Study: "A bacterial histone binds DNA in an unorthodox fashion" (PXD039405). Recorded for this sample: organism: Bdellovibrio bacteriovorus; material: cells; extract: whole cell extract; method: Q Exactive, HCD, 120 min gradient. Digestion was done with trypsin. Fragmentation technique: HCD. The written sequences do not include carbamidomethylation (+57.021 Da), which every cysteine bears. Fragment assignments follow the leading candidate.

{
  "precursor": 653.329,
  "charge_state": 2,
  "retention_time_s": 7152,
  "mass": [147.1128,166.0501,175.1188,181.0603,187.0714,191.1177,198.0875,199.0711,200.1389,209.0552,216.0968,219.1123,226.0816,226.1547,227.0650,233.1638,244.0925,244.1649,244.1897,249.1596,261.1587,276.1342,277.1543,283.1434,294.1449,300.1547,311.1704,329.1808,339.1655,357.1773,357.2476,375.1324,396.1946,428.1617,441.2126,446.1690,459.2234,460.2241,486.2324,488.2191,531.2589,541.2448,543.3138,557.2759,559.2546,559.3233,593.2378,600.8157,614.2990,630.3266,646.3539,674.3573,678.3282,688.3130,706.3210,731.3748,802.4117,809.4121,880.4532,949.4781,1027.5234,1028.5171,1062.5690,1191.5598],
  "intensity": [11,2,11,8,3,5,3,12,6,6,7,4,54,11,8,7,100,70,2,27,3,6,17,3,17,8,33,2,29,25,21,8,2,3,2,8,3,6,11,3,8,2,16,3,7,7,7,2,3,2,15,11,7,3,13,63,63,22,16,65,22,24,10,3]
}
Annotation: 147.1128: y1 +K | 244.1649: y2 +P | 357.2476: y3 +L | 543.3138: y5 +GE | 674.3573: y6 +M | 731.3748: y7 +G | 802.4117: y8 +A | 949.4781: y9 +F | 1062.5690: y10 +I | 244.0925: b2 +EN | 357.1773: b3 +I | 226.1547: y2-H2O | 226.0816: b2-H2O | 227.0650: b2-NH3 | 339.1655: b3-H2O | 486.2324: b4-H2O | 557.2759: b5-H2O | 614.2990: b6-H2O | 216.0968: a2 | 329.1808: a3 | 187.0714: internal-GE | 191.1177: internal-FA-CO | 219.1123: internal-FA | 233.1638: internal-IF-CO | 261.1587: internal-IF | 276.1342: internal-FAG | 300.1547: internal-GEL | 375.1324: internal-GMGE
Putative peptide: ENIFAGMGELPK
Confidence in the match: 0.99
Close rivals: -
Modified residues: none
Calculated mass: 1304.6435 Da
Share of listed intensity explained: 65%
Cleavages seen: 9 of 11
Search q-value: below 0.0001
Protein match: Energy-dependent translational throttle protein EttA (ettA, A0A1Z3NA05)
Residues: 89-100
Likely interfering peptide: LYFAYSGVLDR/2 at m/z 652.34, with 175.1188: y1 | 277.1543: b2 | 559.3233: y5 | 646.3539: y6 | 809.4121: y7 | 880.4532: y8 | 1027.5234: y9